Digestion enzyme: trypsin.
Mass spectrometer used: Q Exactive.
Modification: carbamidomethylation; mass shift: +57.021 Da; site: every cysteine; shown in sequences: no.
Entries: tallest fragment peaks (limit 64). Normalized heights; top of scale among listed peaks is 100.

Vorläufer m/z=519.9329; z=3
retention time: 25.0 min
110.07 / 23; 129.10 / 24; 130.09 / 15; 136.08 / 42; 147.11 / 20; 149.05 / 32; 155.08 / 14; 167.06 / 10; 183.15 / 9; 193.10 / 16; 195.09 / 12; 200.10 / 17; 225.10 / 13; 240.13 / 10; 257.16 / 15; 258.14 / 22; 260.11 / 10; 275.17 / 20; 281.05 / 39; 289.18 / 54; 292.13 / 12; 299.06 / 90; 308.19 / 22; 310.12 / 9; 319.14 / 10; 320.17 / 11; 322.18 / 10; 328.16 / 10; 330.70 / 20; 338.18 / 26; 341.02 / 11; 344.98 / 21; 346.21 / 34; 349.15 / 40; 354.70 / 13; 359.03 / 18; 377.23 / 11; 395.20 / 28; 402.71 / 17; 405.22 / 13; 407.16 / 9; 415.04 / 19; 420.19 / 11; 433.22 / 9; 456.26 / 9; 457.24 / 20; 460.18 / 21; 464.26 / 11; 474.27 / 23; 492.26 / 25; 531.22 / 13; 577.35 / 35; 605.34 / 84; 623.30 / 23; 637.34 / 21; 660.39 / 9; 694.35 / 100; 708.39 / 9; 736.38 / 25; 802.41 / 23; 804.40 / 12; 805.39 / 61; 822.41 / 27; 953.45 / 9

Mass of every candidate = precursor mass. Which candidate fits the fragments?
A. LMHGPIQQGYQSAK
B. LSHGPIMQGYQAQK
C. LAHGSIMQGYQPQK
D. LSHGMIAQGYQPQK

B, sequence LSHGPIMQGYQAQK. How many b and y ions match? 1 for A, 13 for B, 3 for C and 5 for D.

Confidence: secure, 99%
Peak annotations: 694.35 is y6+ | 605.34 is b6+ | 805.39 is y7-NH3+ | 136.08 is Imm-Y | 349.15 is internal QGY | 577.35 is a6+ | 346.21 is y3+ | 395.20 is b4+ | 822.41 is y7+ | 338.18 is b3+ | 492.26 is b5+ | 736.38 is b7+ | 129.10 is y1-H2O+ | 110.07 is Imm-H | 474.27 is y4+ | 258.14 is y2-NH3+ | 637.34 is y5+ | 147.11 is y1+ | 275.17 is y2+ | 457.24 is y4-NH3+ | 200.10 is internal QA | 130.09 is y1-NH3+ | 257.16 is y2-H2O+ | 155.08 is internal GP | 405.22 is internal HGPI | 225.10 is internal SH | 292.13 is internal YQ | 195.09 is internal HG | 320.17 is b3-H2O+ | 420.19 is internal GYQA | 464.26 is a5+ | 328.16 is internal QAQ | 260.11 is internal MQ | 708.39 is a7+ | 456.26 is y4-H2O+ | 953.45 is y8+